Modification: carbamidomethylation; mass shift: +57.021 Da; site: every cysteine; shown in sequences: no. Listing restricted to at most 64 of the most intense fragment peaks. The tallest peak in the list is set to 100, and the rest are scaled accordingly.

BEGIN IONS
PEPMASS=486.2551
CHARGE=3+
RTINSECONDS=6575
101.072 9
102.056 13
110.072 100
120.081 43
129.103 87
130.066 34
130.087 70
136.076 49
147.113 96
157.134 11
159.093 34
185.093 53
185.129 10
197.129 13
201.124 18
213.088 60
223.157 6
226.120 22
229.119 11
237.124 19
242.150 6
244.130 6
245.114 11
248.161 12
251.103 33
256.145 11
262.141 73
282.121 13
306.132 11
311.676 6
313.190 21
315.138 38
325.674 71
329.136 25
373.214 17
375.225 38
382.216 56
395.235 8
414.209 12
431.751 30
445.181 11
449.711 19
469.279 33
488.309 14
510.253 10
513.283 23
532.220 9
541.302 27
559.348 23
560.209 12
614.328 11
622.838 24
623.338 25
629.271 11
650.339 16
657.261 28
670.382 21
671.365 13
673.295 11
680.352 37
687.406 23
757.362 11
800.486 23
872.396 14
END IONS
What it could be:
#1 PDYGSHIQALLDK | 99%
Mods: none
Theoretical neutral mass: 1455.7358 Da
Precursor mass error: +5.3 ppm
Protein: Catalase (CAT, P04040)
Species: Homo sapiens
Neutral mass: 1455.743 Da
Identified fragments: 101.07 [imm. Q]; 110.07 [imm. H]; 129.10 [y1-H2O]; 130.09 [y1-NH3]; 136.08 [imm. Y]; 147.11 [y1]; 157.13 [AL-CO internal]; 185.09 [a2]; 185.13 [AL internal]; 201.12 [LD-CO internal]; 213.09 [b2]; 229.12 [LD internal]; 242.15 [IQ internal]; 244.13 [y2-H2O]; 245.11 [y2-NH3]; 262.14 [y2]; 282.12 [GSH internal]; 313.19 [IQA internal]; 329.14 [b6²⁺]; 375.23 [y3]; 449.71 [b8²⁺]; 469.28 [y8²⁺]; 488.31 [y4]; 541.30 [y10²⁺]; 559.35 [y5]; 614.33 [y11-NH3²⁺]; 622.84 [y11²⁺]; 623.34 [y11²⁺ iso1]; 629.27 [a6]; 657.26 [b6]; 670.38 [y6-NH3]; 680.35 [y12²⁺]; 687.41 [y6]; 800.49 [y7]

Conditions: The biological material was derived from Homo sapiens. MS/MS fragmentation: HCD.